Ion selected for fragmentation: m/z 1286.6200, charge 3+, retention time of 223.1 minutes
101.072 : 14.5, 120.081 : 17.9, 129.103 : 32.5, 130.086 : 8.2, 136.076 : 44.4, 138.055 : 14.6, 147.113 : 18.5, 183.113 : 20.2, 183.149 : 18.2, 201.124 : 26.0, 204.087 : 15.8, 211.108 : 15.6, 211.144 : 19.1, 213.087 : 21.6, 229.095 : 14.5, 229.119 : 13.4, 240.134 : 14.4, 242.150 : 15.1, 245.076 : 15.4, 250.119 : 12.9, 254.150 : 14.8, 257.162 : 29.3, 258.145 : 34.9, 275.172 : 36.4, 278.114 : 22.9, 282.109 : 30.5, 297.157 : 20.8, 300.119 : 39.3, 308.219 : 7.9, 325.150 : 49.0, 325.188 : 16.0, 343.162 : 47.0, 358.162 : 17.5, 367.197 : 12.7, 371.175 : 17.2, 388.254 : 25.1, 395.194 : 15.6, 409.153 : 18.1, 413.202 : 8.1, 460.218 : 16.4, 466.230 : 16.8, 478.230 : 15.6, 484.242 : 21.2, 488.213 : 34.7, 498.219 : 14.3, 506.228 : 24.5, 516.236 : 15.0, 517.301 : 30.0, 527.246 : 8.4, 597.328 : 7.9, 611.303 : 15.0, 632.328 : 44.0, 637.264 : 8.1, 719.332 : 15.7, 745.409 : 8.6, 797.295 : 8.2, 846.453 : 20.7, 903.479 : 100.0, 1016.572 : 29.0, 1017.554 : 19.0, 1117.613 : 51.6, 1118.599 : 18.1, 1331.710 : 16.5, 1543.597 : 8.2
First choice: EVNYMC[Carbamidomethyl]PLNSDGYPDSLALANNSTLTIGTIDEIQK via the M+1 peak
Estimated probability: 0.85
Other possibilities: something else - 0.15
Elemental formula: C165H262N42O60S2
Calculated mass: 3855.8183 Da
Source protein: DNA damage-binding protein 1 (DDB1, Q16531)
Position in protein: 675-709
Observed mass: 3856.838 Da (M+1 peak)
Order taken from the database: E1-V2, P7-L25
What each peak is: 147.113 [y1], 275.172 [y2], 388.254 [y3], 517.301 [y4], 632.328 [y5], 745.409 [y6], 846.453 [y7], 903.479 [y8], 1016.572 [y9], 1117.613 [y10], 229.119 [b2], 343.162 [b3], 506.228 [b4], 637.264 [b5], 797.295 [b6], 129.103 [y1-H2O], 130.086 [y1-NH3], 257.162 [y2-H2O], 258.145 [y2-NH3], 211.108 [b2-H2O], 325.150 [b3-H2O], 488.213 [b4-H2O], 201.124 [a2], 478.230 [a4], 183.149 [int(PL-CO)], 211.144 [int(PL)], 213.087 [int(PD)], 229.095 [int(NN)], 242.150 [int(IQ)], 245.076 [int(DE)], 250.119 [int(NY-CO)], 278.114 [int(NY)], 282.109 [int(PDS-H2O)], 300.119 [int(PDS)], 325.188 [int(PLN)], 358.162 [int(IDE)], 371.175 [int(C[Carbamidomethyl]PL)], 409.153 [int(NYM)], 413.202 [int(PDSL)], 484.242 [int(PDSLA)], 527.246 [int(PLNSD)], 597.328 [int(PDSLAL)], 101.072 [Q immonium], 136.076 [Y immonium]

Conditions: The biological source of the sample is Homo sapiens. Experimental condition: material: peripheral blood mononuclear cells; treatment: untreated control; extract: nuclear proteins; method: Q Exactive LC-MS/MS. Protease: trypsin. Frag. method: HCD.